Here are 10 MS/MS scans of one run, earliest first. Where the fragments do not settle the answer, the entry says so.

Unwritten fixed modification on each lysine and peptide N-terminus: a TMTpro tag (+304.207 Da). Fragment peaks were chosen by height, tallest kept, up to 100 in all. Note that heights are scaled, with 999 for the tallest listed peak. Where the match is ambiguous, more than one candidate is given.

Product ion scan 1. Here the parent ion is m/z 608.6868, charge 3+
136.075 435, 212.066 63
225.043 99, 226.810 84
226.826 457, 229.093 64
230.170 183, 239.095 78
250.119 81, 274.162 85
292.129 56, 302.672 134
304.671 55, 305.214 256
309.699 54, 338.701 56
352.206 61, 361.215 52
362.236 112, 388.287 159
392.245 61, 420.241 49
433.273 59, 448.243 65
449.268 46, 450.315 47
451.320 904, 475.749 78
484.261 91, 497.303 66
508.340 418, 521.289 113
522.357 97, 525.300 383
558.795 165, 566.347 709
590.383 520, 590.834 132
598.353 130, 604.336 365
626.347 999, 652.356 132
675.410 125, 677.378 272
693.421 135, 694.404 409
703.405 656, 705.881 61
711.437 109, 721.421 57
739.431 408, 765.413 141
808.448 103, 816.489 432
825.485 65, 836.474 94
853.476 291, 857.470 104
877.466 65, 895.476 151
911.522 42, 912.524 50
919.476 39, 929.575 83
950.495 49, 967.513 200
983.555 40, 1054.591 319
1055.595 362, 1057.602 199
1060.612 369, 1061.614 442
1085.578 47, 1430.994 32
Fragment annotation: y1 +K at 451.32 | y2 +G at 508.34 | y4 +GQ at 693.42 | y5 +N[Deamidated] at 808.45 | y6 +S at 895.48 | y6^2 at 448.24 | b1 +Q at 433.27 | b3 +NG at 604.34 | b4 +V at 703.41 | b5 +L at 816.49 | b6 +I at 929.58 | y4-H2O at 675.41 | y4-NH3^2 at 338.70 | y6-H2O at 877.47 | precursor^2 at 912.52 | whole tag at 305.21
Ranking:
* QNGVLISN[Deamidated]GQGK | probable
* QNGVLISNGQ[Deamidated]GK | outside chance
Mods: deamidation on N8
Precursor mass error: -0.7 ppm

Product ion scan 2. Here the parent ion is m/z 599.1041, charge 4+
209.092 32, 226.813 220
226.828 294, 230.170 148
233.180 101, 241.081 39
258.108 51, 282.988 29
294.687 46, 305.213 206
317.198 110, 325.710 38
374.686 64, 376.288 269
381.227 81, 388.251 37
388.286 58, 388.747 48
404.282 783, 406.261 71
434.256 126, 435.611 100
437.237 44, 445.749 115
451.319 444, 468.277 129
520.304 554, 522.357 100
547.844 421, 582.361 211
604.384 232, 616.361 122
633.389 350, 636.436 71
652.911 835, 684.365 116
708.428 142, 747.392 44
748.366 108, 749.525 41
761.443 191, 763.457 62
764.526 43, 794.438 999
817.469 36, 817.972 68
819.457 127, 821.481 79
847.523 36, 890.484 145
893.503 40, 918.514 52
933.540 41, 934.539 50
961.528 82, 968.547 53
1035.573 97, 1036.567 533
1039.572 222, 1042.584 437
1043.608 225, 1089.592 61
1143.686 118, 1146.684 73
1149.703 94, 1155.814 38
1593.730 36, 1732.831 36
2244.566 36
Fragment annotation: y1 +K at 451.32 | y5^2 at 547.84 | y6^2 +L at 604.38 | y7^2 +P at 652.91 | y7^3 at 435.61 | b1 +T at 406.26 | b2 +N at 520.30 | b3 +L at 633.39 | b4 +Q at 761.44 | b5 +E at 890.48 | b6 +A at 961.53 | b7 +Q at 1089.59 | y8-NH3^2 at 708.43 | b3-NH3 at 616.36 | whole tag at 305.21
Ranking:
* TNLQEAQPLGN[Ammonia-loss]GKK | favoured

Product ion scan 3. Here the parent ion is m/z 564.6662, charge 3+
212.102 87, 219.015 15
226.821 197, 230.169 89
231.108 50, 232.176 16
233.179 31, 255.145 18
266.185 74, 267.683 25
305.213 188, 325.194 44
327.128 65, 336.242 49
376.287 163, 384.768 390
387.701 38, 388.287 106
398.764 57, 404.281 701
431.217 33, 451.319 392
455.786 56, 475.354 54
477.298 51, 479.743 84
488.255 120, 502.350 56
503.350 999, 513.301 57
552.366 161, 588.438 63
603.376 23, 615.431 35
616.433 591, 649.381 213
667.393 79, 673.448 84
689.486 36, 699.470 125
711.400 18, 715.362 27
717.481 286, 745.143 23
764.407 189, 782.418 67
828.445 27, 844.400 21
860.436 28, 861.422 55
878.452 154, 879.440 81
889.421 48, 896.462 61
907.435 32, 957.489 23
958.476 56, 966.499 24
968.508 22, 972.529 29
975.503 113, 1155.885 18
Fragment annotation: nothing assigned
Ranking: unassigned

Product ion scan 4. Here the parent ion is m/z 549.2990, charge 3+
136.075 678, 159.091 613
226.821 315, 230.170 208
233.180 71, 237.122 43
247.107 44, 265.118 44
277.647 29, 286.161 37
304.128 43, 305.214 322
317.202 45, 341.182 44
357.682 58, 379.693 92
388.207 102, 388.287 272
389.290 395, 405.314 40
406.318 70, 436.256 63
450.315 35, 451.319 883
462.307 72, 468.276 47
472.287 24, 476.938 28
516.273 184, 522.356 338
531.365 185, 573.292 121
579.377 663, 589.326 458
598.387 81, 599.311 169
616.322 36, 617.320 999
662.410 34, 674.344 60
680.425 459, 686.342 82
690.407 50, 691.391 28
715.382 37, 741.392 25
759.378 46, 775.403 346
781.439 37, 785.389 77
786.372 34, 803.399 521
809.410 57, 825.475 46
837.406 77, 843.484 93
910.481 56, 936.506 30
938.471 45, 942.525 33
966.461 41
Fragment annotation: y1 +K at 451.32 | y2 +A at 522.36 | y3 +G at 579.38 | y4 +T at 680.43 | y5 +Y at 843.48 | b2 +D[Dehydrated]N at 516.27 | b3 +T at 617.32 | b4 +W at 803.40 | b5 +Y at 966.46 | y4-H2O at 662.41 | y5-H2O at 825.48 | b3-H2O at 599.31 | b4-H2O at 785.39 | b4-NH3 at 786.37 | a3 at 589.33 | a4 at 775.40 | a5 at 938.47 | internal-YT-CO at 237.12 | internal-YT-H2O at 247.11 | internal-YT at 265.12 | imm(Y) at 136.08 | imm(W) at 159.09 | whole tag at 305.21
Ranking:
* D[Dehydrated]NTWYTGAK | probable
Mods: dehydration on D1
Precursor mass error: -0.3 ppm

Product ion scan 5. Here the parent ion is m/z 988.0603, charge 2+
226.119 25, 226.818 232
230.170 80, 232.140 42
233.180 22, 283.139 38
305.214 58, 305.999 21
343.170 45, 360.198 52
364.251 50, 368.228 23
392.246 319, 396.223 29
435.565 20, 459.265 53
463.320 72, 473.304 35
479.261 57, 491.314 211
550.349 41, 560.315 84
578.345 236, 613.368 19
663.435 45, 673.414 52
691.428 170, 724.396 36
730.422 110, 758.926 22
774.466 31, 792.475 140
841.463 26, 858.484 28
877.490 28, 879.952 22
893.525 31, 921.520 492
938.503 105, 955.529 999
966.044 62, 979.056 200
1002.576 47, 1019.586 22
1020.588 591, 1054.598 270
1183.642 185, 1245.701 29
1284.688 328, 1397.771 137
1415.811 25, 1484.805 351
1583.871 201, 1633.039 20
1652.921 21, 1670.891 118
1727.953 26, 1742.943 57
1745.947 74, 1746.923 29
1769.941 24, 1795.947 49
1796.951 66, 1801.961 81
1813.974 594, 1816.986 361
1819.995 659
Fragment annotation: y2 +GR at 232.14 | y3 +Q at 360.20 | y4 +V at 459.27 | y5 +T at 560.32 | y7 +GL at 730.42 | y8 +Q at 858.48 | y9 +P at 955.53 | y10 +V at 1054.60 | y11 +E at 1183.64 | y12 +T at 1284.69 | y13 +L at 1397.77 | y14 +S at 1484.81 | y15 +V at 1583.87 | b1 +S at 392.25 | b2 +V at 491.31 | b3 +S at 578.35 | b4 +L at 691.43 | b5 +T at 792.48 | b6 +E at 921.52 | b7 +V at 1020.59 | b9 +PQ at 1245.70 | b11 +GL at 1415.81 | y3-NH3 at 343.17 | y9-NH3 at 938.50 | b2-H2O at 473.30 | b4-H2O at 673.41 | b5-H2O at 774.47 | b7-H2O at 1002.58 | a1 at 364.25 | a2 at 463.32 | a3 at 550.35 | a4 at 663.44 | a6 at 893.53 | precursor-H2O^2 at 979.06 | internal-PQ at 226.12 | internal-PQG at 283.14 | internal-PQGL at 396.22 | whole tag at 305.21
Ranking:
* SVSLTEVPQGLTVQGR | secure
Mods: only the fixed ones
Precursor mass error: -0.5 ppm
Organism: Bdellovibrio bacteriovorus

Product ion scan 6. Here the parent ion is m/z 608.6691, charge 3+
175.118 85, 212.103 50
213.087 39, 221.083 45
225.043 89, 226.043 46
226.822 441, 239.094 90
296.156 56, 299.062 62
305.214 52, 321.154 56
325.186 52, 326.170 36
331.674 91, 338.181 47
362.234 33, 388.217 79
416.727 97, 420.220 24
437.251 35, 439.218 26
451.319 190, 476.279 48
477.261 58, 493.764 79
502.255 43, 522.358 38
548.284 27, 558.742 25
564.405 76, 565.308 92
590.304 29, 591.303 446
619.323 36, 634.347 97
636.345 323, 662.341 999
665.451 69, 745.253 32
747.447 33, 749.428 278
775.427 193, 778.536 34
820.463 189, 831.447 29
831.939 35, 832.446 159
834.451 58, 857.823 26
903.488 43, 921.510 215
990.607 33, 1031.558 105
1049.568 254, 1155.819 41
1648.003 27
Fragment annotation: y1 +R at 175.12 | y2 +Y at 338.18 | y3 +V at 437.25 | y4 +Q at 565.31 | y5 +A at 636.35 | y6 +L at 749.43 | y7 +A at 820.46 | y8 +T at 921.51 | y10 +GA at 1049.57 | b1 +G at 362.23 | b2 +N[Deamidated] at 477.26 | b3 +N at 591.30 | b4 +A at 662.34 | b5 +L at 775.43 | b6 +G at 832.45 | b7 +A at 903.49 | y2-NH3 at 321.15 | y3-NH3 at 420.22 | y4-NH3 at 548.28 | y5-NH3 at 619.32 | y10-H2O at 1031.56 | a4 at 634.35 | whole tag at 305.21
Ranking:
* GN[Deamidated]NALGATALAQVYR | uncertain
* GNN[Deamidated]ALGATALAQVYR | uncertain

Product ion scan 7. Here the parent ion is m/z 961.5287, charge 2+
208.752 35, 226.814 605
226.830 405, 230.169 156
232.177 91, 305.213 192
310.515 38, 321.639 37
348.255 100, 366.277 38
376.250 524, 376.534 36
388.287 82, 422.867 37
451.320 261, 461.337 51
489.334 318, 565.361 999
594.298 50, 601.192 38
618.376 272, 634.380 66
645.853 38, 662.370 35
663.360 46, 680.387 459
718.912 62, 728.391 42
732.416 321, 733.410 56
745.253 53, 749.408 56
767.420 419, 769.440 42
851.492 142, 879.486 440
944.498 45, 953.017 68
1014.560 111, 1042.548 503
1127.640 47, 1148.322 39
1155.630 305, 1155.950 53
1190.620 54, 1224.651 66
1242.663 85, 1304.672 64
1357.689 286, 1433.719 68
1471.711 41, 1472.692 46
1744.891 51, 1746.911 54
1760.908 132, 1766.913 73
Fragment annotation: y1 +K at 451.32 | y2 +N at 565.36 | y3 +N[Deamidated] at 680.39 | y4 +S at 767.42 | y8 at 1304.67 | y9 +E at 1433.72 | b1 +A at 376.25 | b2 +I at 489.33 | b3 +E at 618.38 | b4 +N at 732.42 | b5 +F at 879.49 | b6 +Y at 1042.55 | b7 +I at 1155.63 | b8 +S at 1242.66 | b9 +N[Deamidated] at 1357.69 | y3-NH3 at 663.36 | y4-H2O at 749.41 | b8-H2O at 1224.65 | a1 at 348.26 | a2 at 461.34 | a5 at 851.49 | a6 at 1014.56 | a7 at 1127.64 | precursor-NH3^2 at 953.02 | whole tag at 305.21
Ranking:
* AIENFYISN[Deamidated]NK | secure
Mods: deamidation on N9
Precursor mass error: -0.7 ppm

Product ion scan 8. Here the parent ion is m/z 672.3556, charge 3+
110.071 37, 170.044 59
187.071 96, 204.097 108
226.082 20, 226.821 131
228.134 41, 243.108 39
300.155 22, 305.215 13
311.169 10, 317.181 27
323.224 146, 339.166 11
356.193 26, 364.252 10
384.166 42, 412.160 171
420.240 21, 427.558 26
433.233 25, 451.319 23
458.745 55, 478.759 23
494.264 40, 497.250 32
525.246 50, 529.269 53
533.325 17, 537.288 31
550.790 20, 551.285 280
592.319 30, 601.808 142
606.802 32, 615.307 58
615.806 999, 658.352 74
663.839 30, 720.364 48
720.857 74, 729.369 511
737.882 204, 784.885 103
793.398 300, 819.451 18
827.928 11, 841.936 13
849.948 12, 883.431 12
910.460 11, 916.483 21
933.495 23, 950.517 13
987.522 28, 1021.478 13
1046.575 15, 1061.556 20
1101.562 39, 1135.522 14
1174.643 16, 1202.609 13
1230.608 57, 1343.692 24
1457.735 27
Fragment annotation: nothing assigned
Ranking: no peptide assigned

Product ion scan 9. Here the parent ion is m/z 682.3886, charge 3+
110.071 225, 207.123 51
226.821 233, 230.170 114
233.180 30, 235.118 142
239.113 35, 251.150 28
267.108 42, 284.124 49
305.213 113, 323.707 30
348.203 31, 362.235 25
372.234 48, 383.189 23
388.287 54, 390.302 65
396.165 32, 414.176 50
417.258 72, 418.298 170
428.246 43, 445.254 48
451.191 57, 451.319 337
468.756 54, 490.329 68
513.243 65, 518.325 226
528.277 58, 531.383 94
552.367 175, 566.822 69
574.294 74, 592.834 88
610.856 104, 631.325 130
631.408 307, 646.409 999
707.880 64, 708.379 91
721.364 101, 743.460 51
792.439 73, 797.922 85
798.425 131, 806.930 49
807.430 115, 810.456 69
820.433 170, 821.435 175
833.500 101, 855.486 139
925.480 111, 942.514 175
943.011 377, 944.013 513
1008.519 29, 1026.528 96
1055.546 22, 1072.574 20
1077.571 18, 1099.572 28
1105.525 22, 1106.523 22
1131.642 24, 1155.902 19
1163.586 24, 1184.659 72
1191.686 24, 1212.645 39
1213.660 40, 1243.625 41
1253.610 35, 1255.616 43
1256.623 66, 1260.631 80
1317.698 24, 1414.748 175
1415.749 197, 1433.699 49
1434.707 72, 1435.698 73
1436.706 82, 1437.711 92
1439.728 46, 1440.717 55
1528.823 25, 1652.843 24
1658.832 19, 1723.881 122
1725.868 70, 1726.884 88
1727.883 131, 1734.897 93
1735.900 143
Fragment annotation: y1 +K at 451.32 | y5 at 833.50 | y5^2 at 417.26 | y9 at 1317.70 | y10 +P at 1414.75 | y10^2 at 707.88 | b1 +G at 362.24 | b3 +GV at 518.33 | b4 +I at 631.41 | b8 at 1099.57 | b9 +I at 1212.65 | a3 at 490.33 | a9 at 1184.66 | whole tag at 305.21 | y10^2 13C at 708.38 | y10 13C at 1415.75
Ranking:
* GGVIPGEYIPAVDK and a sodium ion in place of a proton (+21.982 Da), position not fixed by the fragments | probable

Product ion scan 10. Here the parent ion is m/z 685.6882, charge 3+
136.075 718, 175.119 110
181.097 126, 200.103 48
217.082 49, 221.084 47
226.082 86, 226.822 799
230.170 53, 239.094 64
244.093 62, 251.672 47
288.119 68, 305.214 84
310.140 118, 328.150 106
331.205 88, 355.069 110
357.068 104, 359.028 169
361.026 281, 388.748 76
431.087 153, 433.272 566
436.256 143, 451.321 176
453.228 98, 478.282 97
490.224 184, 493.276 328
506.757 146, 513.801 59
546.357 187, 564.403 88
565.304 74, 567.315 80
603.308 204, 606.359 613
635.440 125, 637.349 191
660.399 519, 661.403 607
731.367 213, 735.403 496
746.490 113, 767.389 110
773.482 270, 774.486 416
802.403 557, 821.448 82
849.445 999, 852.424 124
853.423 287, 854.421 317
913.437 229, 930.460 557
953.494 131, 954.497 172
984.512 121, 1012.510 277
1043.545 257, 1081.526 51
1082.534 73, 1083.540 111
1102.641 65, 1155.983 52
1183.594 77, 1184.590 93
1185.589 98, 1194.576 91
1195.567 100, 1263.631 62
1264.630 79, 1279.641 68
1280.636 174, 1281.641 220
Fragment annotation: y4 at 490.22 | y5 +I at 603.31 | y6 +Q at 731.37 | y7 +A at 802.40 | y8 +Q at 930.46 | y9 +L at 1043.55 | b1 +M at 436.26 | b2 +G at 493.28 | b3 +L at 606.36 | b4 +Q[Deamidated] at 735.40 | b5 +N at 849.45 | b6 +Y at 1012.51 | y8-NH3 at 913.44 | a5 at 821.45 | a6 at 984.51 | imm(Y) at 136.08 | whole tag at 305.21
Ranking:
* MGLQ[Deamidated]NYLQAQIREEG | secure
Mods: deamidation on Q4
Precursor mass error: +0.0 ppm

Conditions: The peptides result from digestion with trypsin. Source instrument: Orbitrap Fusion Lumos.